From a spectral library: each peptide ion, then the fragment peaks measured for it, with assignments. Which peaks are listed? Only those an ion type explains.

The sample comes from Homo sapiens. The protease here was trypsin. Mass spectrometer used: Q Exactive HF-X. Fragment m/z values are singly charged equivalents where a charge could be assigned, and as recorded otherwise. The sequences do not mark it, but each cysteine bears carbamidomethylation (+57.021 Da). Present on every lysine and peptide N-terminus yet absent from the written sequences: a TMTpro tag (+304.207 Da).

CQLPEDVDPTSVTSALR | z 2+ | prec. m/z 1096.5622
- 158.093   160 <y1-NH3>
- 175.119   934 <y1>
- 199.108   111 <internal PT>
- 271.177   124 <y2-NH3>
- 288.203   143 <y2>
- 305.214   258 <intact tag>
- 342.130   151 <internal PED>
- 437.251   354 <a1>
- 446.272   245 <y4>
- 465.246   1155 <b1>
- 547.320   173 <y5>
- 556.226   325 <internal PEDVD>
- 565.311   607 <a2>
- 593.305   2325 <b2>
- 646.389   104 <y6>
- 678.395   1028 <a3>
- 706.390   1783 <b3>
- 733.421   148 <y7>
- 913.507   817 <y9-H2O>
- 931.522   9999 <y9>
- 1046.550   121 <y10>
- 1047.506   472 <b6>
- 1088.062   108 <prec-NH3^2+>
- 1145.619   934 <y11>
- 1261.609   840 <b8>
- 1486.739   1903 <y14>
- 2192.122   853 <prec>
Confidence in the match: 0.99

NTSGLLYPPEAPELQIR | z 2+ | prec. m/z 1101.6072
- 158.093   275 <y1-NH3>
- 175.119   1673 <y1>
- 195.113   262 <internal PP>
- 227.103   428 <internal PE>
- 305.214   1142 <intact tag>
- 391.263   267 <a1>
- 395.192   537 <internal PPEA>
- 419.258   1285 <b1>
- 468.246   370 <internal PELQ>
- 520.307   581 <b2>
- 529.346   1183 <y4>
- 607.339   442 <b3>
- 621.289   342 <internal PPEAPE>
- 664.360   1553 <b4>
- 749.447   1426 <a5>
- 755.441   1134 <y6>
- 777.443   3784 <b5>
- 826.478   2783 <y7>
- 862.531   503 <a6>
- 890.528   4213 <b6>
- 955.520   338 <y8>
- 1025.595   817 <a7>
- 1052.575   1432 <y9>
- 1053.592   3071 <b7>
- 1132.600   1224 <y10-NH3>
- 1149.627   9999 <y10>
- 1312.690   2113 <y11>
- 1425.774   1680 <y12>
- 1538.854   371 <y13>
- 1595.881   814 <y14>
- 1682.912   826 <y15>
- 1783.960   640 <y16>
Confidence in the match: 0.99